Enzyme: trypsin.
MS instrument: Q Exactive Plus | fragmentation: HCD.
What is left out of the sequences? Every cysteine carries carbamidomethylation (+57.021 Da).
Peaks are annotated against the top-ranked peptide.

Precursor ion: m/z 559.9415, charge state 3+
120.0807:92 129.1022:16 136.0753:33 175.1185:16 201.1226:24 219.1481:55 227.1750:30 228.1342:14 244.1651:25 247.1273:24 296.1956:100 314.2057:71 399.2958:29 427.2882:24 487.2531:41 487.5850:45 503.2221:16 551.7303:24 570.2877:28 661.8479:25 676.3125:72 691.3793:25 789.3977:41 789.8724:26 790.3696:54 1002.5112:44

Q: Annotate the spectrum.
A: 175.12 is y1 | 789.40 is y6 | 570.29 is y9++ | 789.87 is y12++ | 676.31 is b5 | 1002.51 is b8 | 219.15 is a2 | 201.12 is int. LS | 120.08 is F immonium | 136.08 is Y immonium

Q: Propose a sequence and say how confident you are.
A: VFEYHNVLSNWNR
Estimated confidence: 0.99
Other contenders: none

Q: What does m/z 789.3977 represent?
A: The signal at m/z 789.3977 corresponds to y6, namely the last 6 residues (LSNWNR), charge 1+.

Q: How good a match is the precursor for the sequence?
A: The calculated m/z is 559.9426, so the error is -1.9 ppm.

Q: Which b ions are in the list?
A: b5 and b8.